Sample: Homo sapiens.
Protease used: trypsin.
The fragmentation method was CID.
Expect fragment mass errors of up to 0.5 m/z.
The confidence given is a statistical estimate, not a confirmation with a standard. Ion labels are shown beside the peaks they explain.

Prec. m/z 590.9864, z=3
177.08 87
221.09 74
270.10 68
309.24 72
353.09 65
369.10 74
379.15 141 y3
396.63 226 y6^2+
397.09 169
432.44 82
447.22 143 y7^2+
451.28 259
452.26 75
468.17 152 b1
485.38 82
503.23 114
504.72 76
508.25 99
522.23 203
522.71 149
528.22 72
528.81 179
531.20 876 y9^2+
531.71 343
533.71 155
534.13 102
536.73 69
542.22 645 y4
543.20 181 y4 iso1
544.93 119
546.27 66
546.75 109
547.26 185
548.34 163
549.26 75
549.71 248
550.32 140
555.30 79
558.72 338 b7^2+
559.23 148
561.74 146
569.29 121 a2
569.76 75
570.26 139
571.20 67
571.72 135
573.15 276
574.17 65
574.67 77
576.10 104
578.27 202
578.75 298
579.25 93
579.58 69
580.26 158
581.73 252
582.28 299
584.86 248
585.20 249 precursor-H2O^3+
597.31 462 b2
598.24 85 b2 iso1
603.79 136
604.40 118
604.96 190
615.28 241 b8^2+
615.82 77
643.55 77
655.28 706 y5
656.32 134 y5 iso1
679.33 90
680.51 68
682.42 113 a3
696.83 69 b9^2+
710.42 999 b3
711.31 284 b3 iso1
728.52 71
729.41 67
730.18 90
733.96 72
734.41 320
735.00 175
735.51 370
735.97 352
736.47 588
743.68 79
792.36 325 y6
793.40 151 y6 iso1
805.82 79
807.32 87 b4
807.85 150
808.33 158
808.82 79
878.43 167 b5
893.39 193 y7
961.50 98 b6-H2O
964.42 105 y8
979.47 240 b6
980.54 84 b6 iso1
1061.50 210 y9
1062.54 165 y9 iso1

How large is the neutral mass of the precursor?
Take the m/z, subtract 1.00728, multiply what remains by 3, and you get 1769.937 Da.

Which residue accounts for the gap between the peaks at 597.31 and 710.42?
The step is 113.11; leucine or isoleucine (L/I) has residue mass 113.08 and matches it.

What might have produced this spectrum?
[TMTpro]-YEIPATHLYFGR (secure, 99%)